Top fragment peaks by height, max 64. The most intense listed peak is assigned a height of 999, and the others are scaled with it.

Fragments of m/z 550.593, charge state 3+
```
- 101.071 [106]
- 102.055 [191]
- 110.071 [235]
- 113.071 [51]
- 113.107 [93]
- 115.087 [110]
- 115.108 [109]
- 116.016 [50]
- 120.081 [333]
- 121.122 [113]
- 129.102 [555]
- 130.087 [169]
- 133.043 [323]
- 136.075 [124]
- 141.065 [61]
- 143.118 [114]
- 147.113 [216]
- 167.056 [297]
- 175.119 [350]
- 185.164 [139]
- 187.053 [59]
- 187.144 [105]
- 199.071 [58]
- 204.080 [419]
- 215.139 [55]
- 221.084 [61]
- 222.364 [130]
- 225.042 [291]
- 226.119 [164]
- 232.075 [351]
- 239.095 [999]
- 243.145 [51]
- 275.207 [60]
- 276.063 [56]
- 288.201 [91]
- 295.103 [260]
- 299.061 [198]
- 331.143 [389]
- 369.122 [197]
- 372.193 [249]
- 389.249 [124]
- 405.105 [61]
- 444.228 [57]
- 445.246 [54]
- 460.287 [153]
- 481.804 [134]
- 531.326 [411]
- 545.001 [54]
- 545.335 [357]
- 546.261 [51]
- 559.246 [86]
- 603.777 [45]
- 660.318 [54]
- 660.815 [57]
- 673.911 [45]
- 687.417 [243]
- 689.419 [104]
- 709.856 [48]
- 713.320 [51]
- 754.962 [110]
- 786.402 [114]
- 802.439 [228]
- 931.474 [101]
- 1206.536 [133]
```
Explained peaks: 102.055 immonium E, 129.102 y1-H2O, 130.087 y1-NH3, 133.043 a1, 147.113 y1, 204.080 a2, 232.075 b2, 275.207 y2, 331.143 b3, 389.249 y3, 405.105 int(DC[+57.0215]E), 444.228 b4, 460.287 y4, 531.326 y5, 546.261 y10(2+), 559.246 b5, 603.777 y11(2+), 660.318 y12(2+), 660.815 y12(2+) isotope, 687.417 y7, 709.856 y13(2+), 802.439 y8, 931.474 y9, 1206.536 y11
Best hit: C[+57.0215]AVLDC[+57.0215]EDGVAANKK, probability 99%
Modified residues: carbamidomethylation on C1 and carbamidomethylation on C6 | Calculated mass: 1648.7549 Da | Intensity explained: 42% | Cleavages seen: 12 of 14 | Protein: Citramalyl-CoA lyase, mitochondrial (CLYBL, Q8N0X4) | Taxon: Homo sapiens

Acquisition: The analysed material came from Homo sapiens. Experimental condition: material: liver tissue; method: LC-MS/MS, Q Exactive HF. The spectra were recorded with HCD fragmentation.